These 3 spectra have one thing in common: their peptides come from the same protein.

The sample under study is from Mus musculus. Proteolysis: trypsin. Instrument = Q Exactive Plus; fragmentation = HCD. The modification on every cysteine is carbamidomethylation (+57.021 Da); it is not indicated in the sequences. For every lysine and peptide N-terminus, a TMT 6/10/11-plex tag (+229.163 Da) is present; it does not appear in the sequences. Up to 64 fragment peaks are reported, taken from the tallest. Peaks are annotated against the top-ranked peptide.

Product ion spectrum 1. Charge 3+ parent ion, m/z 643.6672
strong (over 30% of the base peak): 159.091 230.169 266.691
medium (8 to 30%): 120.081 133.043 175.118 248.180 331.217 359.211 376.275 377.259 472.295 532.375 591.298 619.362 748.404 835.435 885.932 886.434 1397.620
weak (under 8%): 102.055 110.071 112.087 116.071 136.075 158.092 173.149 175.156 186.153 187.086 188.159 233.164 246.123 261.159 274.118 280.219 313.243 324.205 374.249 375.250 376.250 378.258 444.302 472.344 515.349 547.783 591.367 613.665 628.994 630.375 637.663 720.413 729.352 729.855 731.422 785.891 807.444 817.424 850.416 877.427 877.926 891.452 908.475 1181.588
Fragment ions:
- y1, 175.118
- y2, 532.375
- y2^2+, 266.691
- y3^2+, 324.205
- y5, 908.475
- y6^2+, 547.783
- y7, 1181.588
- y7^2+, 591.298
- y9^2+, 729.352
- y10^2+, 785.891
- b1, 359.211
- b2, 472.295
- b3, 619.362
- b4, 748.404
- b5, 835.435
- b9, 1397.620
- y1-NH3, 158.092
- y2-NH3, 515.349
- y3-NH3, 630.375
- y4-NH3, 731.422
- y5-NH3, 891.452
- b5-H2O, 817.424
- a1, 331.217
- a2, 444.302
- a3, 591.367
- a4, 720.413
- a5, 807.444
- precursor-H2O^3+, 637.663
- LF-CO internal, 233.164
- SW-CO internal, 246.123
- LF internal, 261.159
- SW internal, 274.118
- immonium E, 102.055
- immonium R-NH3, 112.087
- immonium F, 120.081
- immonium C(cam), 133.043
- immonium W, 159.091
- whole tag, 230.169
- y9^2+ isotope, 729.855
ID: ELFESWCTDKR - almost certain, 99%

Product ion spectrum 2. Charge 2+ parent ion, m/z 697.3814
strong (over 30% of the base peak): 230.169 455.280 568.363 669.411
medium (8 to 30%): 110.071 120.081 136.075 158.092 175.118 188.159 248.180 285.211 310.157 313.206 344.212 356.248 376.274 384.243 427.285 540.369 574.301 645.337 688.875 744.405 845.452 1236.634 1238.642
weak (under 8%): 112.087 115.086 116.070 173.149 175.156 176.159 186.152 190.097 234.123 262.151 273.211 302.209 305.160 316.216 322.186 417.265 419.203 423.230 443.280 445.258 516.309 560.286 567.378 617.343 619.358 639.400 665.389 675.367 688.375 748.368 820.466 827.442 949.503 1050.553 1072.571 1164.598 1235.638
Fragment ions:
- y1, 175.118
- y2, 322.186
- y7, 820.466
- y8, 949.503
- y9, 1050.553
- b1, 344.212
- b2, 445.258
- b3, 574.301
- b4, 645.337
- b5, 744.405
- b6, 845.452
- b8, 1072.571
- y1-NH3, 158.092
- y2-NH3, 305.160
- y3-NH3, 419.203
- b6-H2O, 827.442
- a1, 316.216
- a2, 417.265
- a4, 617.343
- precursor-H2O^2+, 688.375
- precursor-NH3^2+, 688.875
- immonium R-NH3, 112.087
- immonium F, 120.081
- whole tag, 230.169
ID: NTEAVTLNFR - almost certain, 99%

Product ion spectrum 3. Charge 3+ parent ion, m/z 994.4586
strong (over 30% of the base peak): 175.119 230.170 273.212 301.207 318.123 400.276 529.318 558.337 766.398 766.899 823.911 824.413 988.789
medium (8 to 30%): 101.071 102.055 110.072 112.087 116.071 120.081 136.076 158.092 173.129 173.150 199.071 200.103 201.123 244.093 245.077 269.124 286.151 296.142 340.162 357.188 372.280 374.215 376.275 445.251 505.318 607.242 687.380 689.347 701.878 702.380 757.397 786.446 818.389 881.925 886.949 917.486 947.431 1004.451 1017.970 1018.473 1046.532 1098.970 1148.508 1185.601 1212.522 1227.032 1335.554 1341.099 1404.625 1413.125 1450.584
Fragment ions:
- y1, 175.119
- y3, 374.215
- y4, 445.251
- y5, 558.337
- y6, 687.380
- y7, 786.446
- y8, 917.486
- y9, 1046.532
- y12^2+, 701.878
- y13^2+, 766.398
- y14^2+, 823.911
- y18^2+, 1017.970
- y21^2+, 1227.032
- b1, 301.207
- b2, 400.276
- b3, 529.318
- b4, 689.347
- b5, 818.389
- b6, 947.431
- b7, 1004.451
- b10, 1335.554
- b11, 1450.584
- b19^2+, 1212.522
- y1-NH3, 158.092
- y2-NH3, 286.151
- y3-NH3, 357.188
- y10-NH3, 1185.601
- y13-H2O^2+, 757.397
- a1, 273.212
- a2, 372.280
- precursor-NH3^3+, 988.789
- SL-CO internal, 173.129
- AQ internal, 200.103
- SL internal, 201.123
- ED internal, 245.077
- immonium Q, 101.071
- immonium E, 102.055
- immonium R-NH3, 112.087
- whole tag, 230.170
- y12^2+ isotope, 702.380
- y13^2+ isotope, 766.899
- y14^2+ isotope, 824.413
ID: AVECEEGSEDDESLREMVELAAQR - almost certain, 99%

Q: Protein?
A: Cleavage and polyadenylation specificity factor subunit 3 (Cpsf3, Q9QXK7).

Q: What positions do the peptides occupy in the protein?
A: ELFESWCTDKR (339-349), NTEAVTLNFR (450-459), AVECEEGSEDDESLREMVELAAQR (652-675).

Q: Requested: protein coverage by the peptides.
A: They cover 7% of the protein, 45 of its 684 residues.